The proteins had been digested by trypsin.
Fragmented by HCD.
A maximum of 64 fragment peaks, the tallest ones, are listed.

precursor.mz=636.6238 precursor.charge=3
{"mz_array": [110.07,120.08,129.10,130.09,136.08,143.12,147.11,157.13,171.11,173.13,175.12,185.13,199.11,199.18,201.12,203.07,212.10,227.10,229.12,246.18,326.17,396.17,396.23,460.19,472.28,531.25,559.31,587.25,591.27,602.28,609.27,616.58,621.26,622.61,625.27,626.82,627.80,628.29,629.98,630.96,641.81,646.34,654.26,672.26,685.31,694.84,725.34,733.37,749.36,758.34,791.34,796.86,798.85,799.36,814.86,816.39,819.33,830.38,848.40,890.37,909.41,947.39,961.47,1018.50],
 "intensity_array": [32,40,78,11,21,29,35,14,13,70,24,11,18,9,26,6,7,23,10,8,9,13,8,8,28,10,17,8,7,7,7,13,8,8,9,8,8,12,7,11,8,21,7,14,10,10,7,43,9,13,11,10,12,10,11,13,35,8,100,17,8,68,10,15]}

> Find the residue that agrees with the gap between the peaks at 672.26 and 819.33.
The match is phenylalanine (F): gap 147.07, residue mass 147.07.

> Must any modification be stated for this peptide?
The answer is no.

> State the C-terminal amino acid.
It is lysine (K).

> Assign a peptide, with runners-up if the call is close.
MMHGGTGFAGIDSSSPEVK
Probability: 99%
Other possibilities: -

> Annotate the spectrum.
110.07 [imm(H)]; 120.08 [imm(F)]; 129.10 [y1-H2O]; 130.09 [y1-NH3]; 143.12 [int(GI-CO)]; 147.11 [y1]; 171.11 [int(GI)]; 199.11 [int(PE-CO)]; 201.12 [int(ID-CO)]; 203.07 [int(DS)]; 227.10 [int(PE)]; 229.12 [int(ID)]; 246.18 [y2]; 326.17 [int(PEV)]; 472.28 [y4]; 559.31 [y5]; 630.96 [prec-NH3^3+]; 646.34 [y6]; 672.26 [b7]; 733.37 [y7]; 791.34 [a8]; 819.33 [b8]; 830.38 [y8-H2O]; 848.40 [y8]; 890.37 [b9]; 947.39 [b10]; 961.47 [y9]; 1018.50 [y10]

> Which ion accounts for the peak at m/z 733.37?
The ion y7 gives the peak at m/z 733.37; it corresponds to the last 7 residues (SSSPEVK), charge 1+.

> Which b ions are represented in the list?
b7, b8, b9 and b10.

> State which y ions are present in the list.
y1, y2, y4, y5, y6, y7, y8, y9 and y10.

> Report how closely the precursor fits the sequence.
Calculated m/z: 636.6257; error: -3.0 ppm.